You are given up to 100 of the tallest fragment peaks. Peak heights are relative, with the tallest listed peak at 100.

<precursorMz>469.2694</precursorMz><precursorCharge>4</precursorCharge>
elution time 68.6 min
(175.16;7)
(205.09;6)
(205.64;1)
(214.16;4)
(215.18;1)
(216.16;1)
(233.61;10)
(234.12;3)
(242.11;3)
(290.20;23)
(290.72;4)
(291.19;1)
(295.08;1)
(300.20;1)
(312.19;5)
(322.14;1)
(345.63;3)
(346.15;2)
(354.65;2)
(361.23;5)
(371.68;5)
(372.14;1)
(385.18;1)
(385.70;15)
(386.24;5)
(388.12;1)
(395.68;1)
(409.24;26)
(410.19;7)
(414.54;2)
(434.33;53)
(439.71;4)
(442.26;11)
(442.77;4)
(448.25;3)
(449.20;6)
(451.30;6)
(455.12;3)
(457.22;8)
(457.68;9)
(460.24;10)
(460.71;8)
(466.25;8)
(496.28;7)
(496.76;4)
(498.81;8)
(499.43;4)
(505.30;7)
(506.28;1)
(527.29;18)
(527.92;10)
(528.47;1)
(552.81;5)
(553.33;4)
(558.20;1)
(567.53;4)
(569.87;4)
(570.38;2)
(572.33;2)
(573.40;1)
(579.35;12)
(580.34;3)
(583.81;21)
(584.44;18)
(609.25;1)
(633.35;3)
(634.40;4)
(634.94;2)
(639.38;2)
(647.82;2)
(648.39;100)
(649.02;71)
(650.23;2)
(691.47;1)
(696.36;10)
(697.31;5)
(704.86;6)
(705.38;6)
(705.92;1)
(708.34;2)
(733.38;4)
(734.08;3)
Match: (tmtpro)-AEAGHLLGLEIGPHR
Certainty: 99%
Alternatives: nothing close
Mods: a TMTpro tag on the N-terminus
Precursor error: -0.5 ppm
Share of listed intensity explained: 52%
Cleavages seen: 12 of 14
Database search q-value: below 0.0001
Protein: N-acetylglucosamine-6P-responsive transcriptional repressor NagC, ROK family (KY5_0415, A0A291Q1N2)
Organism: Streptomyces formicae
Neutral mass: 1873.048 Da
Residues the ladder does not order: A1-E2, A3-G4
Fragment annotation:
mz,ion
648.39,b10++
409.24,y3
290.20,y5++
583.81,b9++
527.29,b8++
385.70,b5++
579.35,y5
442.26,b6++
233.61,y4++
696.36,b11-H2O++ or b11-NH3++
466.25,y4
457.22,y13+++
498.81,b7++
410.19,y3 isotope
505.30,b2
496.28,y9++
175.16,y1
449.20,y4-NH3
552.81,y10++
312.19,y2
439.71,y8++
733.38,b12++
580.34,y5 isotope
633.35,b4
448.25,y4-H2O
708.34,y6
506.28,b2 isotope

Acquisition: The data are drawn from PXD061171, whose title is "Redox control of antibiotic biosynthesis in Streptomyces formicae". Sampled organism(s): Streptomyces formicae. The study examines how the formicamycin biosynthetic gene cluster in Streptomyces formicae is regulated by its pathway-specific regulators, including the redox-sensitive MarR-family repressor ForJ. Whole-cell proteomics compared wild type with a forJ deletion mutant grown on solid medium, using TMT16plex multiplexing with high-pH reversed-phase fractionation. Cleavage enzyme: trypsin. Instrument and fragmentation method: Orbitrap Eclipse, CID. Fragment m/z values are accurate only to about 0.5.